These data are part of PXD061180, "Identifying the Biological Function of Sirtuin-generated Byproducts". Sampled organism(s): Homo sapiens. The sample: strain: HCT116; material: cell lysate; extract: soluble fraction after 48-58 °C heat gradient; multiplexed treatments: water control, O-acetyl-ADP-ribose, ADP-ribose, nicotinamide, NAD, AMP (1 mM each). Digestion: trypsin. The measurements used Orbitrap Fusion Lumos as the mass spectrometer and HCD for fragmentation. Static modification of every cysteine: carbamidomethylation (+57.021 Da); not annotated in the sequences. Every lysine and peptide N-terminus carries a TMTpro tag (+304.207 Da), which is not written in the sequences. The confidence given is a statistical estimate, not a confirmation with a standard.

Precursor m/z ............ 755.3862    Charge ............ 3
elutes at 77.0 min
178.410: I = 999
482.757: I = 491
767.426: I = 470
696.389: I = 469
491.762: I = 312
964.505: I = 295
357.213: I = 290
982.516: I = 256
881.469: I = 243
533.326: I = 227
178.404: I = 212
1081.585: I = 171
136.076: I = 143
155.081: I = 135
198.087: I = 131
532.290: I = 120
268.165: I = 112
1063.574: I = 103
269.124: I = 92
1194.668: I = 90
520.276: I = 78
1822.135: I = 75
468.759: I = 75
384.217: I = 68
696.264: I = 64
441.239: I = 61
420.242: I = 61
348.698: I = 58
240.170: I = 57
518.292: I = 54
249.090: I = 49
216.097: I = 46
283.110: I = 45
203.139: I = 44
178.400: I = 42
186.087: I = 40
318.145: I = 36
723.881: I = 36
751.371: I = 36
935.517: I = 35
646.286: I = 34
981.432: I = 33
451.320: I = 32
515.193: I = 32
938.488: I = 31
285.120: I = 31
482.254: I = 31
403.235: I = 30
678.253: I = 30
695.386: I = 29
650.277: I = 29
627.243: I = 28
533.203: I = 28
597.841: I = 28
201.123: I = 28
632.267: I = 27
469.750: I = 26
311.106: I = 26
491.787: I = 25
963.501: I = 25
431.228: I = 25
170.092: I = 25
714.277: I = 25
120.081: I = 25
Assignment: DLYANTVLSGGTTM[Oxidation]YPGIA, 99%
Modified residues: oxidation on M14
Molecular formula: C94[13C]7H159N21[15N]2O33S
Calculated monoisotopic mass: 2263.1367 Da
Precursor mass error: +0.0 ppm
Cleavage: one end was not made by the enzyme
Order not shown by the fragments: S9-M14, P16-G17, I18-A19
Assigned peaks: 203.139 -> y2; 357.213 -> y4; 520.276 -> y5; 420.242 -> b1; 533.326 -> b2; 696.389 -> b3; 767.426 -> b4; 881.469 -> b5; 982.516 -> b6; 1081.585 -> b7; 1194.668 -> b8; 964.505 -> b6-18; 1063.574 -> b7-18; 155.081 -> PG internal; 186.087 -> AN internal; 198.087 -> NT-18 internal; 201.123 -> TV internal; 216.097 -> NT internal; 249.090 -> TM[Oxidation] internal; 268.165 -> PGI internal; 283.110 -> M[Oxidation]Y-28 internal; 311.106 -> M[Oxidation]Y internal; 318.145 -> YPG internal; 431.228 -> YPGI internal; 136.076 -> imm. Y